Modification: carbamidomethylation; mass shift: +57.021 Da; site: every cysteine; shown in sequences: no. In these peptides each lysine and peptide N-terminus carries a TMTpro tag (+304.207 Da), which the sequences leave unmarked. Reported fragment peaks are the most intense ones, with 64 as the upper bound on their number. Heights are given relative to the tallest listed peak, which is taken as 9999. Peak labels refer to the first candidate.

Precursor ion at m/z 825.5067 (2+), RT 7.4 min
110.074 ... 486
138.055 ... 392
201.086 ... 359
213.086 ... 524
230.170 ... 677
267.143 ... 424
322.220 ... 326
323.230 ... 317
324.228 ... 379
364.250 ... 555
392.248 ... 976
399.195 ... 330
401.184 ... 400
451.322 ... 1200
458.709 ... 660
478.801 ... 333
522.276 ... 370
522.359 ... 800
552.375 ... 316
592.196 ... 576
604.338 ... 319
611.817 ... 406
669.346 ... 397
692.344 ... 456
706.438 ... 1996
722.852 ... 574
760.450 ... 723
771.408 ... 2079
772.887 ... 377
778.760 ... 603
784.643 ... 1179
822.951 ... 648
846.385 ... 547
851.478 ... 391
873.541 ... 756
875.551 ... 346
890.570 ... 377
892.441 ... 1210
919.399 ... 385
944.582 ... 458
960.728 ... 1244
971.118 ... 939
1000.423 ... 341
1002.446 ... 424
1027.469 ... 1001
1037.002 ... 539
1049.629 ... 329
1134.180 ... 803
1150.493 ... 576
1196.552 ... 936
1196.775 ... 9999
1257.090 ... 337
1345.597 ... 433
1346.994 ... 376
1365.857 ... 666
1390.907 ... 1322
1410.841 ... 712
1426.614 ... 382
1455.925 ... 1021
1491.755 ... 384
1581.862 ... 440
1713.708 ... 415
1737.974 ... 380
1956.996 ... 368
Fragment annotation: 451.32 (y1); 706.44 (y4); 890.57 (y6); 392.25 (b1); 760.45 (b5); 873.54 (b6); 944.58 (b7); 364.25 (a1)
Peptide candidates:
1. SPISALAPTGK | likely
Neutral mass: 1648.999 Da

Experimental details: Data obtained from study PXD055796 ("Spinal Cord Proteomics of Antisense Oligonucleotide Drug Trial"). This one is from Homo sapiens. Recorded for this sample: run type: fraction series; material: spinal cord tissue; extract: high-pH reversed-phase peptide fraction; fraction: 25. Digested with trypsin. Instrument: Orbitrap Astral, HCD.